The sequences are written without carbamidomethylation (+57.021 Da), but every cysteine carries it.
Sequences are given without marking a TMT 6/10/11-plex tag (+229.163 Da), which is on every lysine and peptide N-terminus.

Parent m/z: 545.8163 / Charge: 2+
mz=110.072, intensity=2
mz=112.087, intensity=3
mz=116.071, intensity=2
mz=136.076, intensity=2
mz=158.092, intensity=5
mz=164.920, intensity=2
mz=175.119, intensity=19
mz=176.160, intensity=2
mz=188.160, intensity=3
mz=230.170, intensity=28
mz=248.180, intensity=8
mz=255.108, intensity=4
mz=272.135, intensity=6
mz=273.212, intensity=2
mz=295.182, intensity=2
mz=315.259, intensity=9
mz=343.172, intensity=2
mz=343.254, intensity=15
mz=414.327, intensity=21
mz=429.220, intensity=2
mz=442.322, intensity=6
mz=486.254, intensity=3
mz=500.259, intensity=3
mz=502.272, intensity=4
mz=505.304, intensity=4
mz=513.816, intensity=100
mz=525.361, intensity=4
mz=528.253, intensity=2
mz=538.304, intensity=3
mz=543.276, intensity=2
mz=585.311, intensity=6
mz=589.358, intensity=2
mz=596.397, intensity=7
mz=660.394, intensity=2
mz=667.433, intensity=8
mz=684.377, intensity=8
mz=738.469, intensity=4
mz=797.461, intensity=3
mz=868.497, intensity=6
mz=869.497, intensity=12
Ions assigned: {"y(1)": 175.119, "y(5)": 502.272, "b(1)": 343.254, "b(2)": 442.322, "b(3)": 589.358, "b(4)": 660.394, "y(1)-NH3": 158.092, "y(2)-NH3": 272.135, "y(3)-NH3": 343.172, "y(6)-CH4SO": 585.311, "y(7)-CH4SO": 684.377, "b(3)-CH4SO": 525.361, "b(4)-CH4SO": 596.397, "b(5)-CH4SO": 667.433, "b(6)-CH4SO": 738.469, "a(1)": 315.259, "a(2)": 414.327, "prec-CH4SO++": 513.816, "imm. R-NH3": 112.087, "tag ion": 230.170}
Assignment: LVM[Oxidation]AAANR (confidence 0.99)
Modified residues: oxidation on M3 | Chemical formula: C43[13C]4H84N13[15N]O13S | Precursor mass error: +1.2 ppm | Cleavages seen: 5 of 7 | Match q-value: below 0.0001 | Source protein: Trifunctional enzyme subunit beta, mitochondrial (Hadhb, Q99JY0) | Protein positions: 438-445 | Measured neutral mass: 1089.618 Da | Order taken from the database: A5-N7

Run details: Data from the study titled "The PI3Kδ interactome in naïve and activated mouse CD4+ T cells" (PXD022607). This one is from Mus musculus. The sample: material: CD4+ T cell blasts; extract: streptavidin affinity purification; mixed: p110δ-AviTag vs control pull-down, unstimulated vs TCR-stimulated. Proteins were proteolysed with trypsin. Mass spectrometer: Q Exactive Plus. Fragmentation method: HCD.